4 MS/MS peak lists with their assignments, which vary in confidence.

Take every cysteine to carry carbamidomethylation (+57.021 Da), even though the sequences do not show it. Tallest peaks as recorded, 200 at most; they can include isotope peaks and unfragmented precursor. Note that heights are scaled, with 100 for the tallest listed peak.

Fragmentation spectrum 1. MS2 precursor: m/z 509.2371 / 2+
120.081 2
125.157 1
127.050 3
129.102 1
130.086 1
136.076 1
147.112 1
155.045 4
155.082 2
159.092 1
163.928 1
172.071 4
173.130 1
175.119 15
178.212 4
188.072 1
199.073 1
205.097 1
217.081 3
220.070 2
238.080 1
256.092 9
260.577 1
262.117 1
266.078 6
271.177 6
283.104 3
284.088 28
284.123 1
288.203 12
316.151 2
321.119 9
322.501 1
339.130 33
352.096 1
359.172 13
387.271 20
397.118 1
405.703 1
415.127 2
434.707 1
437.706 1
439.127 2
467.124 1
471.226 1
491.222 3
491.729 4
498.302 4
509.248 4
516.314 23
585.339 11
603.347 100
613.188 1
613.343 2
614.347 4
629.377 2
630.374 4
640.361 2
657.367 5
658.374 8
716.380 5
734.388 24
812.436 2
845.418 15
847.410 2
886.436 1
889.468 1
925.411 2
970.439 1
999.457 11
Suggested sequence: GN[-17.0265]EMSEVLR (0.70)
Fragment ions:
* 127.050 = a2
* 155.045 = b2
* 175.119 = y1
* 199.073 = int SE-H2O
* 217.081 = int SE
* 256.092 = a3
* 266.078 = b3-H2O
* 271.177 = y2-NH3
* 284.088 = b3
* 288.203 = y2
* 316.151 = int SEV
* 387.271 = y3
* 397.118 = b4-H2O
* 415.127 = b4
* 498.302 = y4-H2O
* 516.314 = y4
* 585.339 = y5-H2O
* 603.347 = y5
* 613.188 = b6-H2O
* 716.380 = y6-H2O
* 734.388 = y6
* 845.418 = y7-H2O

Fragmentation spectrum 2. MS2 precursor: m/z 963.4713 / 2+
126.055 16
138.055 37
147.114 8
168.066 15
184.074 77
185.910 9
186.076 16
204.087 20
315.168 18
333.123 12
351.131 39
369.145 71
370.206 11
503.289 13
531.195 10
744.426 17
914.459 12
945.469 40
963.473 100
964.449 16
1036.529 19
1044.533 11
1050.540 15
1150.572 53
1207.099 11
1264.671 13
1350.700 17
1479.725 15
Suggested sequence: LSNMESLNYELQQEVK picked at isotope +1 (0.99)
Calculated mass: 1923.9248 Da
Matched intensity: 24%
Protein's organism: Trichoplusia ni
Fragment ions:
* 147.114 = y1
* 315.168 = b3
* 333.123 = int SNM
* 503.289 = y4
* 744.426 = y6
* 1036.529 = y8
* 1150.572 = y9
* 1350.700 = y11
* 1479.725 = y12

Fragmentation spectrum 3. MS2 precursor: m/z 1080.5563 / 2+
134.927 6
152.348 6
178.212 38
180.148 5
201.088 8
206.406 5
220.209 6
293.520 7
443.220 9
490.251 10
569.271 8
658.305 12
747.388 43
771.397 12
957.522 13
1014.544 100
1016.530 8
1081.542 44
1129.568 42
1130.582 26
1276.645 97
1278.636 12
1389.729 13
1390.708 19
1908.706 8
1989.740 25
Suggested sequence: IAEESQLIFN[+0.9840]GPIGSLDEVK (0.90)
Calculated mass: 2159.0998 Da
Matched intensity: 61%
Protein's organism: Trichoplusia ni
Fragment ions:
* 201.088 = int AE
* 443.220 = b4
* 490.251 = y4
* 658.305 = b6
* 747.388 = y7
* 771.397 = b7
* 957.522 = y9
* 1014.544 = y10
* 1129.568 = y11
* 1276.645 = y12
* 1389.729 = y13

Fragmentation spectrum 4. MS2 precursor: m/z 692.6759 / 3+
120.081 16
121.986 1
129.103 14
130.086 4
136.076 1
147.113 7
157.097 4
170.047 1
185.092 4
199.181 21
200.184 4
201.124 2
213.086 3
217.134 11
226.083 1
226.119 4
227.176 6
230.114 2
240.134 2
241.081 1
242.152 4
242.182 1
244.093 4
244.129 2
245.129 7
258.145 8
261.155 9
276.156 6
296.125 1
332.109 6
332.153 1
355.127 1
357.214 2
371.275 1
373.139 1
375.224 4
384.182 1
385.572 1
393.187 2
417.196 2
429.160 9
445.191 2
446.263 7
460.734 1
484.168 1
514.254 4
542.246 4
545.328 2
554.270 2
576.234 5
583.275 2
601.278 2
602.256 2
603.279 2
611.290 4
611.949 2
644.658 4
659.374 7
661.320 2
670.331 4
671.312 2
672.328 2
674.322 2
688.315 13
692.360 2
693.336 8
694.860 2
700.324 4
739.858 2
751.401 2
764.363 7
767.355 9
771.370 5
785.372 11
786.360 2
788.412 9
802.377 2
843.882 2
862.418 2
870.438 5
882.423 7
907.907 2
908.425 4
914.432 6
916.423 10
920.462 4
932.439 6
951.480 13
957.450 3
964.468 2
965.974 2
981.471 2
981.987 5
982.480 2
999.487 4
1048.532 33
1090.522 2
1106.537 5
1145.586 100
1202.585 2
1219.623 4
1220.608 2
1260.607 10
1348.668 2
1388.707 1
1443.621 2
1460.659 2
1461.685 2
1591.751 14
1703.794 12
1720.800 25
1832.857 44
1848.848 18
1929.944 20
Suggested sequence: ILQENEELWRPNYENK picked at isotope +1 (0.99)
Calculated mass: 2074.0120 Da
Matched intensity: 25%
Protein's organism: Trichoplusia ni
Fragment ions:
* 129.103 = y1-H2O
* 130.086 = y1-NH3
* 136.076 = immonium Y
* 147.113 = y1
* 199.181 = a2
* 200.184 = a2 iso1
* 227.176 = b2
* 244.129 = y2-NH3
* 261.155 = y2
* 355.127 = int ENE-H2O
* 373.139 = int ENE
* 460.734 = y7(2+)
* 764.363 = y6
* 916.423 = y14-NH3(2+)
* 920.462 = y7
* 951.480 = b8-H2O
* 981.471 = y15(2+)
* 1106.537 = y8
* 1202.585 = y9-NH3
* 1219.623 = y9
* 1348.668 = y10
* 1591.751 = y12
* 1720.800 = y13
* 1848.848 = y14

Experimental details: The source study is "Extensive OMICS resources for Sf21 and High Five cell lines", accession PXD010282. Organisms in this study: Spodoptera frugiperda and Trichoplusia ni. Digest: trypsin. Peaks come from MaxQuant's processed lists, in which most multiply charged fragments are given as 1+.